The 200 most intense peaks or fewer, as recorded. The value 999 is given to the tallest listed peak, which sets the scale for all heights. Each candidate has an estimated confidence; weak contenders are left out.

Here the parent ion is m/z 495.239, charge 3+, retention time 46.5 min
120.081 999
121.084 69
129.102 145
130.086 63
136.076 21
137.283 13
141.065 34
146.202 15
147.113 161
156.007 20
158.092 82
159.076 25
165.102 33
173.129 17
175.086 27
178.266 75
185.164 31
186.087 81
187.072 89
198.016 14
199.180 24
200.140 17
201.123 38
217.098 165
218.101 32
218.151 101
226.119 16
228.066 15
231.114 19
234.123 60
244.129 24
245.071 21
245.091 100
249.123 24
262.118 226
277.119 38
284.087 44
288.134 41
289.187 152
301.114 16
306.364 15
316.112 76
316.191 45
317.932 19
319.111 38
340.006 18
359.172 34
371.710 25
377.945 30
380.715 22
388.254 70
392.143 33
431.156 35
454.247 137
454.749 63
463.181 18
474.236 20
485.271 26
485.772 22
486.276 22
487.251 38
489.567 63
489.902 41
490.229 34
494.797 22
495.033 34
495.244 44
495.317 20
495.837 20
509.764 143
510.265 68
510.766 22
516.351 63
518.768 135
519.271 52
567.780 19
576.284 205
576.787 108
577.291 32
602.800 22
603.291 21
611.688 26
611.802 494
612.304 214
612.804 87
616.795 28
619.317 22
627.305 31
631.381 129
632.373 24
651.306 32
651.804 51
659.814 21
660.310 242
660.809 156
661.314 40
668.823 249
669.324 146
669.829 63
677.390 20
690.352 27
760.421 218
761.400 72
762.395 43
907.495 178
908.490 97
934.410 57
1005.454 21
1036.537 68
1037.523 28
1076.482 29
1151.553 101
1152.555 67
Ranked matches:
  FNADEFEDKVAAK, almost certain
Mods: none
Formula: C66H98N16O23
Bond coverage: 12 of 12
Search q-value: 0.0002
Protein match: Large ribosomal subunit protein uL16-like (Rpl10l, P86048)
Location: 176-188
Organism: Mus musculus
Observed mass: 1482.695 Da
Order taken from the database: none
Peak identities: 147.113: y1 | 218.151: y2 | 289.187: y3 | 388.254: y4 | 516.351: y5 | 631.381: y6 | 316.191: y6^2 | 760.421: y7 | 380.715: y7^2 | 907.495: y8 | 454.247: y8^2 | 1036.537: y9 | 518.768: y9^2 | 1151.553: y10 | 576.284: y10^2 | 611.802: y11^2 | 668.823: y12^2 | 262.118: b2 | 129.102: y1-H2O | 130.086: y1-NH3 | 200.140: y2-H2O | 201.123: y2-NH3 | 371.710: y7-H2O^2 | 509.764: y9-H2O^2 | 602.800: y11-H2O^2 | 603.291: y11-NH3^2 | 659.814: y12-H2O^2 | 245.091: b2-NH3 | 431.156: b4-NH3 | 234.123: a2 | 489.567: prec-NH3^3 | 495.244: prec^3 | 158.092: internal NA-CO | 159.076: internal AD-CO | 186.087: internal NA | 187.072: internal AD | 244.129: internal DK | 249.123: internal EF-CO | 277.119: internal EF | 301.114: internal NAD | 316.112: internal ADE | 392.143: internal DEF | 463.181: internal ADEF | 120.081: imm F | 121.084: imm F+i | 454.749: y8^2+i | 489.902: prec-NH3^3+i | 510.265: y9-H2O^2+i | 510.766: y9-H2O^2+2i | 519.271: y9^2+i | 576.787: y10^2+i | 577.291: y10^2+2i | 612.304: y11^2+i | 612.804: y11^2+2i | 669.324: y12^2+i | 669.829: y12^2+2i | 1152.555: y10+i

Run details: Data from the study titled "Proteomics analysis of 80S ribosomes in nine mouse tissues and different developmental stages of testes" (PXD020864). The sample comes from Mus musculus. enzyme=trypsin. How were the spectra acquired? On Orbitrap Fusion Lumos, using HCD.